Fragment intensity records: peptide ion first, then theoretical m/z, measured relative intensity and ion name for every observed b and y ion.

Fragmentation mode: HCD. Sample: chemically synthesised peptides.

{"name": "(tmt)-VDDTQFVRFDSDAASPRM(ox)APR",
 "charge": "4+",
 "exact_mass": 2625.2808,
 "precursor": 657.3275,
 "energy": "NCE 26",
 "msms": {"486.756": [100.00, "y9++"], "690.006": [66.65, "y18+++"], "827.899": [66.65, "b12++"], "559.292": [33.33, "b3"]}}

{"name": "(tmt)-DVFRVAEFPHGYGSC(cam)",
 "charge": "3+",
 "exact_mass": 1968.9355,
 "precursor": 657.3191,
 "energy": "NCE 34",
 "msms": {"597.329": [100.00, "b8++"], "523.795": [50.98, "b7++"], "179.048": [45.00, "y1"], "645.856": [35.01, "b9++"], "714.385": [22.00, "b10++"], "266.081": [21.00, "y2"], "742.896": [16.00, "b11++"], "323.102": [10.00, "y3"], "345.197": [8.00, "b1"], "374.221": [8.00, "b4++"], "444.266": [5.00, "b2"], "486.165": [4.00, "y4"], "543.187": [4.00, "y5"], "680.246": [4.00, "y6"], "459.274": [3.00, "b6++"], "777.298": [3.00, "y7"], "824.428": [3.00, "b12++"], "852.938": [3.00, "b13++"], "1046.583": [3.00, "b7"], "1193.652": [3.00, "b8"], "591.334": [2.00, "b3"], "423.755": [1.00, "b5++"], "896.454": [1.00, "b14++"]}}

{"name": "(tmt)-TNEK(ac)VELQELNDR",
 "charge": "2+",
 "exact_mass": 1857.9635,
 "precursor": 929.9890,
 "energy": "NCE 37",
 "msms": {"175.119": [100.00, "y1"], "744.409": [39.99, "b4"], "517.273": [30.00, "y4"], "972.520": [29.00, "b6"], "574.303": [27.00, "b3"], "331.218": [26.00, "b1"], "843.477": [23.00, "b5"], "445.261": [18.01, "b2"], "887.458": [16.00, "y7"], "1016.501": [11.00, "y8"], "290.146": [10.00, "y2"], "404.189": [10.00, "y3"], "1085.604": [9.00, "b7"], "1115.569": [9.00, "y9"], "1285.675": [8.00, "y10"], "646.315": [7.00, "y5"], "774.374": [6.00, "y6"], "1213.663": [5.00, "b8"], "486.764": [4.00, "b6++"], "1342.705": [4.00, "b9"], "1414.717": [3.00, "y11"], "1528.760": [3.00, "y12"], "1684.859": [1.00, "b12"]}}

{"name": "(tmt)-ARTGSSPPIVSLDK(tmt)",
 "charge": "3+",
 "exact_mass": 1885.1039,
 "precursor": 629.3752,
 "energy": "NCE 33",
 "msms": {"548.819": [100.00, "b9++"], "691.419": [81.01, "y4"], "598.353": [77.00, "b10++"], "492.277": [70.02, "b8++"], "491.303": [54.98, "y2"], "376.276": [50.98, "y1"], "790.487": [41.99, "y5"], "641.869": [38.99, "b11++"], "604.387": [30.00, "y3"], "443.751": [29.00, "b7++"], "395.224": [21.00, "b6++"], "755.925": [18.99, "b13++"], "789.442": [11.00, "b6"], "1000.624": [11.00, "y7"], "903.571": [8.00, "y6"], "1096.631": [8.00, "b9"], "1097.677": [8.00, "y8"], "698.411": [5.00, "b12++"], "308.192": [4.00, "b4++"], "302.697": [3.00, "y3++"], "351.708": [3.00, "b5++"], "500.816": [3.00, "y7++"], "1195.700": [3.00, "b10"], "229.158": [1.00, "b2++"], "279.682": [1.00, "b3++"], "346.213": [1.00, "y4++"], "615.378": [1.00, "b4"], "702.410": [1.00, "b5"], "1282.732": [1.00, "b11"]}}

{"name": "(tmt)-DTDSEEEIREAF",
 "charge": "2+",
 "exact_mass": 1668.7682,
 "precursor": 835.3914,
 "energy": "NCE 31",
 "msms": {"561.272": [100.00, "b3"], "635.351": [81.01, "y5"], "1035.432": [77.98, "b7"], "1109.511": [70.02, "y9"], "345.197": [40.99, "b1"], "652.812": [40.99, "b9++"], "752.852": [39.99, "b11++"], "906.389": [38.99, "b6"], "717.333": [32.01, "b10++"], "777.346": [28.00, "b5"], "1325.586": [24.00, "y11"], "764.394": [20.00, "y6"], "893.436": [18.01, "y7"], "1148.516": [14.00, "b8"], "446.245": [10.00, "b2"], "166.086": [9.00, "y1"], "648.304": [8.00, "b4"], "1224.538": [8.00, "y10"], "522.267": [7.00, "y4"], "1022.479": [7.00, "y8"], "237.123": [6.00, "y2"], "366.166": [3.00, "y3"]}}

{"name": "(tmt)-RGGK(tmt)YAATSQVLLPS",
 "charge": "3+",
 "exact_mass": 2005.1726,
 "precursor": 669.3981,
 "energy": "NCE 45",
 "msms": {"203.103": [100.00, "y2"], "739.928": [72.02, "b10++"], "675.898": [37.99, "b9++"], "632.382": [16.00, "b8++"], "581.858": [11.00, "b7++"], "546.340": [9.00, "b6++"], "789.462": [7.00, "b11++"], "386.271": [5.00, "b1"], "316.187": [3.00, "y3"], "510.821": [3.00, "b5++"], "429.290": [2.00, "b4++"], "1350.789": [1.00, "b9"], "1478.848": [1.00, "b10"]}}

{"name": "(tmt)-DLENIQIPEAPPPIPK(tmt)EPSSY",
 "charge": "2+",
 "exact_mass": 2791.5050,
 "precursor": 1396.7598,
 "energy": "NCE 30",
 "msms": {"1055.593": [100.00, "b7"], "1440.794": [54.00, "y11"], "1352.726": [43.99, "b10"], "1036.551": [40.99, "y7"], "942.509": [37.01, "b6"], "1737.926": [24.00, "y14"], "814.451": [16.00, "b5"], "1170.664": [13.00, "b17++"], "1281.689": [10.00, "b9"], "1343.741": [10.00, "y10"], "701.367": [6.00, "b4"], "587.324": [5.00, "b3"], "1511.831": [5.00, "y12"], "1106.143": [4.00, "b16++"], "1246.688": [4.00, "y9"], "1449.779": [4.00, "b11"], "720.900": [3.00, "y11++"], "1756.968": [3.00, "b14"], "345.197": [2.00, "b1"], "458.281": [2.00, "b2"], "1306.223": [2.00, "b20++"], "1851.010": [2.00, "y15"], "869.467": [1.00, "y14++"]}}

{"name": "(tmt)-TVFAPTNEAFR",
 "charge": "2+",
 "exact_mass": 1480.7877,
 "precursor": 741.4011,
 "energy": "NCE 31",
 "msms": {"648.392": [100.00, "b4"], "1052.516": [81.01, "y9"], "834.410": [75.00, "y7"], "577.355": [58.01, "b3"], "1151.584": [56.98, "y10"], "430.286": [54.00, "b2"], "331.218": [52.98, "b1"], "905.448": [46.00, "y8"], "393.224": [32.01, "y3"], "175.119": [30.00, "y1"], "1089.578": [26.00, "b8"], "1160.615": [20.00, "b9"], "1307.683": [15.00, "b10"], "846.492": [14.00, "b6"], "960.535": [13.00, "b7"], "522.267": [4.00, "y4"], "737.358": [4.00, "y6"], "322.187": [3.00, "y2"], "636.310": [3.00, "y5"], "417.709": [2.00, "y7++"], "745.445": [2.00, "b5"]}}

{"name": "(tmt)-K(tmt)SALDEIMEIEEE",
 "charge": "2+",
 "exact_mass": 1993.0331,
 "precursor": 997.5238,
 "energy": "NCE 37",
 "msms": {"551.829": [100.00, "b6++"], "608.371": [62.01, "b7++"], "738.413": [34.01, "b9++"], "673.891": [29.00, "b8++"], "973.608": [12.00, "b5"], "1102.651": [12.00, "b6"], "148.060": [8.00, "y1"], "587.428": [7.00, "b1"], "1215.735": [6.00, "b7"], "745.497": [3.00, "b3"], "858.581": [3.00, "b4"], "1475.818": [3.00, "b9"], "277.103": [2.00, "y2"], "794.955": [2.00, "b10++"], "1346.775": [2.00, "b8"]}}

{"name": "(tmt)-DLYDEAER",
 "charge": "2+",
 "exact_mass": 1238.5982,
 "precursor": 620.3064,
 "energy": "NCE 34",
 "msms": {"504.241": [100.00, "y4"], "175.119": [95.02, "y1"], "736.371": [89.99, "b4"], "345.197": [45.00, "b1"], "375.199": [45.00, "y3"], "865.414": [36.01, "b5"], "895.416": [24.00, "y7"], "936.451": [22.00, "b6"], "1065.494": [22.00, "b7"], "458.281": [21.00, "b2"], "621.345": [21.00, "b3"], "782.332": [9.00, "y6"], "619.268": [7.00, "y5"], "304.162": [5.00, "y2"]}}

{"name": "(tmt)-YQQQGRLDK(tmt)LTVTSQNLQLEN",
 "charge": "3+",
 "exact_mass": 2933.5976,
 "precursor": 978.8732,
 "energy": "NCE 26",
 "msms": {"609.825": [100.00, "b8++"], "375.187": [16.67, "y3"], "503.246": [16.67, "y4"], "945.054": [16.67, "b12++"], "1160.145": [16.67, "b16++"], "1216.687": [16.67, "b17++"], "1280.716": [16.67, "b18++"]}}

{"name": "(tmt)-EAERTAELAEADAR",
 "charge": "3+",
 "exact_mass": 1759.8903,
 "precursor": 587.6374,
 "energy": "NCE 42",
 "msms": {"246.156": [100.00, "y2"], "175.119": [40.99, "y1"], "508.764": [18.99, "b7++"], "665.346": [15.00, "b10++"], "632.300": [14.00, "y6"], "758.378": [13.00, "b12++"], "430.250": [12.00, "b2"], "432.220": [12.00, "y4"], "359.213": [11.00, "b1"], "600.825": [11.00, "b9++"], "559.292": [10.00, "b3"], "565.306": [10.00, "b8++"], "358.200": [8.00, "b4++"], "561.263": [8.00, "y5"], "745.384": [8.00, "y7"], "361.183": [4.00, "y3"], "601.810": [4.00, "y11++"], "701.850": [4.00, "y13++"], "945.464": [4.00, "y9"], "700.865": [3.00, "b11++"], "874.427": [3.00, "y8"], "1046.511": [3.00, "y10"], "408.724": [2.00, "b5++"], "793.897": [2.00, "b13++"], "1016.521": [2.00, "b7"], "444.243": [1.00, "b6++"]}}

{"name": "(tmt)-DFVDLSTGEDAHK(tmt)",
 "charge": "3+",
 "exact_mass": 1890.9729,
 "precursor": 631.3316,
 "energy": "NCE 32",
 "msms": {"706.361": [100.00, "b4"], "376.276": [79.98, "y1"], "257.171": [66.02, "y2++"], "513.335": [64.01, "y2"], "819.445": [40.99, "b5"], "292.690": [37.99, "y3++"], "906.477": [33.01, "b6"], "699.399": [32.01, "y4"], "584.372": [28.00, "y3"], "443.235": [24.00, "y6++"], "885.463": [24.00, "y6"], "350.203": [22.00, "y4++"], "1308.616": [22.00, "b10"], "493.759": [20.00, "y7++"], "591.334": [18.01, "b3"], "593.817": [16.00, "y9++"], "1379.653": [16.00, "b11"], "345.197": [15.00, "b1"], "492.266": [13.00, "b2"], "537.275": [12.00, "y8++"], "986.510": [11.00, "y7"], "1073.542": [11.00, "y8"], "1007.525": [10.00, "b7"], "1064.546": [10.00, "b8"], "758.859": [9.00, "b12++"], "828.441": [9.00, "y5"], "1193.589": [9.00, "b9"], "414.724": [7.00, "y5++"], "774.399": [5.00, "y12++"], "651.330": [4.00, "y10++"]}}

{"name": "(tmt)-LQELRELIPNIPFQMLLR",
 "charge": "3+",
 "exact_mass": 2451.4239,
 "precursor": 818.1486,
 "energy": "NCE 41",
 "msms": {"904.507": [100.00, "y7"], "718.427": [99.02, "b10++"], "1228.687": [93.99, "y10"], "175.119": [89.01, "y1"], "600.355": [68.02, "b3"], "499.795": [37.99, "b6++"], "556.337": [37.01, "b7++"], "612.879": [37.01, "b8++"], "471.313": [35.01, "b2"], "343.254": [32.01, "b1"], "435.274": [27.00, "b5++"], "713.440": [26.00, "b4"], "774.969": [22.00, "b11++"], "807.455": [20.00, "y6"], "1224.751": [18.01, "b8"], "661.406": [17.00, "b9++"], "660.386": [16.00, "y5"], "1435.847": [16.00, "b10"], "532.328": [14.00, "y4"], "288.203": [13.00, "y2"], "1017.591": [13.00, "y8"], "1131.634": [13.00, "y9"], "1111.667": [11.00, "b7"], "927.045": [10.00, "y15++"], "1341.771": [10.00, "y11"], "998.583": [9.00, "b6"], "1454.855": [9.00, "y12"], "401.287": [8.00, "y3"], "1583.898": [8.00, "y13"], "1139.663": [6.00, "b17++"], "897.030": [5.00, "b13++"], "823.496": [4.00, "b12++"], "869.541": [4.00, "b5"], "1055.596": [4.00, "y17++"], "1548.931": [4.00, "b11"], "452.757": [2.00, "y7++"], "961.059": [2.00, "b14++"]}}